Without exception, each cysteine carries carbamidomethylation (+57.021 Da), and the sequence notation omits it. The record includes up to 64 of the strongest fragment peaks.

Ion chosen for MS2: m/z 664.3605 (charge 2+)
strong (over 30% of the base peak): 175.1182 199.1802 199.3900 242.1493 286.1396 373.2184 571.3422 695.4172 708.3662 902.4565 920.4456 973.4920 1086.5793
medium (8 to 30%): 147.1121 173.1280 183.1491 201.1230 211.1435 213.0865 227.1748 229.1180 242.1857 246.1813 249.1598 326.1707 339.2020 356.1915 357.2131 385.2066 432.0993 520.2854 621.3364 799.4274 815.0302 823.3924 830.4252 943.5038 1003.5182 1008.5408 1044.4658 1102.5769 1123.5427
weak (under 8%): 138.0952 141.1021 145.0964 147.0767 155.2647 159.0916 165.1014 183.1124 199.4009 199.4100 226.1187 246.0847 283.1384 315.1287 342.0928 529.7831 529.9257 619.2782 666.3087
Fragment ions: y1 = 147.11, a2 = 201.12, b2 = 229.12, y2 = 246.18, b3 = 286.14, a4 = 357.21, b4 = 385.21, y5 = 571.34, y8 = 830.43, y9 = 943.50
Best match: IDGVLSGDPLDVK
How sure: high
Formula: C58H98N14O21
Monoisotopic mass: 1326.7031 Da
Precursor mass error: +2.5 ppm
Explained intensity: 19%
Bonds covered: 7 of 12
Precursor neutral mass: 1326.706 Da
Order taken from the database: I1-D2, S6-D8, P9-D11

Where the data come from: Taxonomy: Schistosoma mansoni. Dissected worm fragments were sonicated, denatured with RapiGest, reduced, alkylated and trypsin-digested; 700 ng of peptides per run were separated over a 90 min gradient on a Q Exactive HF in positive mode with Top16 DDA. Recorded for this sample: material: esophageal fragment of adult worm; time: adult, 45 days after mouse infection. Digest: trypsin. Which instrument? Q Exactive HF.